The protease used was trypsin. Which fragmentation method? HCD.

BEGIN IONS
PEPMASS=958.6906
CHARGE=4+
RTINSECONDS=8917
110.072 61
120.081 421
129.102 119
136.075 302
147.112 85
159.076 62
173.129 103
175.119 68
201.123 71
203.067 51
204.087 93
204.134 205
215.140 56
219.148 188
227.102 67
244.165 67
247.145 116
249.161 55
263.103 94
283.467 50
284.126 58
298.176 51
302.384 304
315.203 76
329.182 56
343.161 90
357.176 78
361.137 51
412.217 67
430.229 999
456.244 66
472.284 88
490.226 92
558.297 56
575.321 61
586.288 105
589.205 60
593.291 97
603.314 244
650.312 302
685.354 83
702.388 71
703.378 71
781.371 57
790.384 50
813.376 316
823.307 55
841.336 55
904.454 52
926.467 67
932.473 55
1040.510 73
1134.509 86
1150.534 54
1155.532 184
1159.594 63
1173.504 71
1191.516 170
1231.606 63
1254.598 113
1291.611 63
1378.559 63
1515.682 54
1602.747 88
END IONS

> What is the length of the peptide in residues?
Its length is 35 residues.

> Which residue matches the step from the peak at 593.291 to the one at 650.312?
The match is glycine (G): gap 57.021, residue mass 57.021.

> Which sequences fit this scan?
FVENIVDSDDGVSASDFDFAVSNFVDNLYGYPEGK
Posterior probability: 90%

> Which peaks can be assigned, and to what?
y4 (430.23) | imm. F (120.08) | y7 (813.38) | y6 (650.31) | imm. Y (136.08) | b5 (603.31) | y2 (204.13) | a2 (219.15) | y10 (1155.53) | b11 (1191.52) | y1-H2O (129.10) | b2 (247.15) | y11 (1254.60) | b5-NH3 (586.29) | y5 (593.29) | int DF (263.10) | b4 (490.23) | int VEN (343.16) | y14 (1602.75) | b10 (1134.51) | y1 (147.11) | b6-NH3 (685.35) | int ENI (357.18) | y9 (1040.51) | b11-H2O (1173.50) | b6 (702.39) | y8 (926.47) | int PE (227.10) | y4-H2O (412.22) | int VENI (456.24) | int SA (159.08) | a5 (575.32) | int PEG (284.13) | b8 (904.45) | int DS (203.07) | int SASD (361.14)

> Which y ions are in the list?
y1, y2, y4, y5, y6, y7, y8, y9, y10, y11 and y14.

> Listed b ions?
b2, b4, b5, b6, b8, b10 and b11.

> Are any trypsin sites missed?
None present.